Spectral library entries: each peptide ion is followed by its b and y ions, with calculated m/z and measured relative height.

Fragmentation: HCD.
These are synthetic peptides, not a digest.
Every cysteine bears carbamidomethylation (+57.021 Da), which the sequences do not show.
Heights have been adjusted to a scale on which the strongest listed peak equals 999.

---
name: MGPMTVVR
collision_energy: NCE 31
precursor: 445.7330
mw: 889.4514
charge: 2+
masses: [175.12, 189.07, 274.19, 286.12, 303.18, 351.70, 373.26, 380.21, 474.30, 605.34, 702.40, 759.42]
heights: [140, 120, 60, 150, 10, 779, 170, 90, 929, 719, 420, 999]
ion: ["y1", "b2", "y2", "b3", "y5++", "y6++", "y3", "y7++", "y4", "y5", "y6", "y7"]

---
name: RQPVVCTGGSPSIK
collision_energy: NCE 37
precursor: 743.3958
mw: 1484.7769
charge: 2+
masses: [147.11, 260.20, 285.17, 347.23, 382.22, 421.22, 444.28, 449.73, 478.24, 481.29, 521.76, 531.31, 570.28, 580.36, 588.34, 613.80, 645.36, 740.39, 746.40, 841.43, 898.46, 906.43, 955.48, 1005.50, 1042.51, 1139.56, 1201.62, 1226.59, 1339.68]
heights: [619, 420, 310, 160, 20, 30, 719, 60, 80, 260, 70, 70, 20, 480, 40, 40, 110, 230, 60, 130, 160, 90, 390, 70, 999, 20, 80, 450, 100]
ion: ["y1", "y2", "b2", "y3", "b3", "b7++", "y4", "b8++", "b9++", "b4", "b10++", "y5", "b11++", "b5", "y6", "b12++", "y7", "b6", "y8", "b7", "b8", "y9", "b9", "y10", "b10", "b11", "y12", "b12", "b13"]

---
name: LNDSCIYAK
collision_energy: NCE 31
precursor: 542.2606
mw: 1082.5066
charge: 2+
masses: [147.11, 218.15, 228.13, 343.16, 381.21, 494.30, 590.22, 654.33, 741.36, 856.39, 866.37, 970.43]
heights: [180, 250, 270, 80, 480, 150, 30, 260, 410, 999, 60, 849]
ion: ["y1", "y2", "b2", "b3", "y3", "y4", "b5", "y5", "y6", "y7", "b7", "y8"]

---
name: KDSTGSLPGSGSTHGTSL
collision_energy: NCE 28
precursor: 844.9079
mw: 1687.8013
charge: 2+
masses: [110.07, 219.13, 244.13, 331.16, 377.20, 432.21, 489.23, 500.74, 514.26, 576.26, 615.31, 656.81, 685.32, 689.35, 702.34, 735.84, 759.36, 779.36, 786.40, 843.42, 846.40, 903.42, 930.45, 987.47, 1000.47, 1074.51, 1113.55, 1175.55, 1200.59, 1257.61, 1312.61, 1358.65, 1445.69]
heights: [80, 40, 120, 60, 20, 40, 30, 10, 160, 90, 50, 160, 210, 659, 30, 310, 60, 210, 40, 20, 40, 70, 40, 10, 999, 30, 80, 70, 20, 60, 30, 20, 20]
ion: ["H immonium", "y2", "b2", "b3", "y4", "b4", "b5", "y11++", "y5", "b6", "y6", "b14++", "b15++", "b7", "y7", "b16++", "y8", "b17++", "b8", "b9", "y9", "y10", "b10", "b11", "y11", "b12", "y12", "b13", "y13", "y14", "b14", "y15", "y16"]

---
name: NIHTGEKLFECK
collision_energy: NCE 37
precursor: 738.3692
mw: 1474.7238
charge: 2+
masses: [147.11, 228.13, 307.14, 365.19, 436.19, 466.24, 523.26, 556.28, 583.25, 624.81, 652.30, 696.34, 780.40, 824.43, 893.48, 953.48, 1010.50, 1040.55, 1111.55, 1169.59, 1248.60]
heights: [240, 60, 999, 440, 170, 110, 20, 20, 420, 330, 140, 250, 60, 150, 40, 60, 360, 40, 500, 50, 240]
ion: ["y1", "b2", "y2", "b3", "y3", "b4", "b5", "y9++", "y4", "y10++", "b6", "y5", "b7", "y6", "b8", "y7", "y8", "b9", "y9", "b10", "y10"]